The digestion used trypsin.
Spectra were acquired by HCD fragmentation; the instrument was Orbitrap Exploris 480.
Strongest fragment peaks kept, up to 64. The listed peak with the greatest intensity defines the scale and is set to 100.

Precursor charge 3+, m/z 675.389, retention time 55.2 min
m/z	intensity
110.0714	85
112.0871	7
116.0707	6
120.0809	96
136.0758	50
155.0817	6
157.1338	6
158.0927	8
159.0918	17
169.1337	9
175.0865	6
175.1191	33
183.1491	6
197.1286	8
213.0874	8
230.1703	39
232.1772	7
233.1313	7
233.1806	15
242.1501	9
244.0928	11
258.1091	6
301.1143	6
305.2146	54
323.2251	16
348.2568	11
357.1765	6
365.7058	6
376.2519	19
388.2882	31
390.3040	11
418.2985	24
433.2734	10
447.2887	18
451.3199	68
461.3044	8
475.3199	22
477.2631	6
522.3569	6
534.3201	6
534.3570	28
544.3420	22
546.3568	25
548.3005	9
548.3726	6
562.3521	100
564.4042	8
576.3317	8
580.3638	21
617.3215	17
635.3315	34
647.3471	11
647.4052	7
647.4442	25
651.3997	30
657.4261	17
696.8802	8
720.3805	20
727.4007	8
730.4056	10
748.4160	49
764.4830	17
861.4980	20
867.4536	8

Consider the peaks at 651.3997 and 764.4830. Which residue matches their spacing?
The residue mass of leucine or isoleucine (L/I) is 113.0841, which matches the gap of 113.0833.

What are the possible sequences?
[TMTpro]-GDASLLQDGVLAEK[TMTpro] (confidence 0.99)

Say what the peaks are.
y1 +K[TMTpro]	451.3199
y2 +E	580.3638
y3 +A	651.3997
y4 +L	764.4830
b2 +[TMTpro]-GD	477.2631
b3 +A	548.3005
b4 +S	635.3315
b5 +L	748.4160
b6 +L	861.4980
y2-H2O	562.3521
b4-H2O	617.3215
b5-H2O	730.4056
int QDG	301.1143
int LQD	357.1765
cleaved tag	305.2146

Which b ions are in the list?
b2, b3, b4, b5 and b6.

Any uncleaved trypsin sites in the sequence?
None.

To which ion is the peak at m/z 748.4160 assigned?
m/z 748.4160 is due to b5, that is, the first 5 residues (GDASL), charge 1+.

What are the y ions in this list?
y1, y2, y3 and y4.